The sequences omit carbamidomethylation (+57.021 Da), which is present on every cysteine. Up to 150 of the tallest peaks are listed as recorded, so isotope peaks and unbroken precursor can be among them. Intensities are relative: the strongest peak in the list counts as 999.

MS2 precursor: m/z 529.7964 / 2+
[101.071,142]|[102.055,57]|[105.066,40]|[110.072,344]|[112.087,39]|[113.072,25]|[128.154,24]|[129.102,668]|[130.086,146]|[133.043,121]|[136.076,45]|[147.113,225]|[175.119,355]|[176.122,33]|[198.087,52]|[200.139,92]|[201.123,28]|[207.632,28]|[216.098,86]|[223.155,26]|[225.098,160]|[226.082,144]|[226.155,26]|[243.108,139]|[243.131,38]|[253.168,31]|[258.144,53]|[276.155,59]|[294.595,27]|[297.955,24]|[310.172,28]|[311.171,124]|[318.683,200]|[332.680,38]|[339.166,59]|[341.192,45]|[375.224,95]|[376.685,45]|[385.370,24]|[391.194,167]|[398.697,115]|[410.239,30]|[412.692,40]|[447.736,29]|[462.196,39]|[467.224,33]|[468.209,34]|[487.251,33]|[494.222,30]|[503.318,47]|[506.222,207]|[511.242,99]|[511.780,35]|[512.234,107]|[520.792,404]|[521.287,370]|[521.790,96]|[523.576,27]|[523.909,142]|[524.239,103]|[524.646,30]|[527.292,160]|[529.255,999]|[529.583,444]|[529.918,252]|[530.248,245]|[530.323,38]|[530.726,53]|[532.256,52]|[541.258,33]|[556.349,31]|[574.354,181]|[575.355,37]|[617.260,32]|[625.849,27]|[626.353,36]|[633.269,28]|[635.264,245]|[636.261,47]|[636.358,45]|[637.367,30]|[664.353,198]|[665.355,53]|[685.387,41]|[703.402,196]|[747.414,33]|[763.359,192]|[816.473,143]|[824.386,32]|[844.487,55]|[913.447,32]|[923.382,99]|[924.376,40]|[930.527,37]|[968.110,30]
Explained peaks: 147.113 [y1], 276.155 [y2], 375.224 [y3], 503.318 [y4], 574.354 [y5], 703.402 [y6], 816.473 [y7], 930.527 [y8], 243.108 [b2], 129.102 [y1-H2O], 130.086 [y1-NH3], 258.144 [y2-H2O], 556.349 [y5-H2O], 685.387 [y6-H2O], 225.098 [b2-H2O], 226.082 [b2-NH3], 339.166 [b3-NH3], 467.224 [b4-H2O], 468.209 [b4-NH3], 447.736 [b8-H2O++], 101.071 [a1], 520.792 [prec-H2O++], 521.287 [prec-NH3++], 102.055 [imm(E)], 521.790 [prec-NH3++ isotope], 575.355 [y5 isotope]
First choice: QNIEAKVEK [0.99]
Chemical formula: C45H79N13O16
Precursor error: +1.4 ppm
Intensity explained: 35%
Cleavages seen: 8 of 8
Protein: Golgi-associated RAB2 interactor protein 3 (GARIN3, Q8TC56)
Measured neutral mass: 1057.578 Da

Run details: The sample originates from Homo sapiens. Sample conditions: material: ejaculated spermatozoa. Digested with trypsin. Precursors were fragmented using HCD.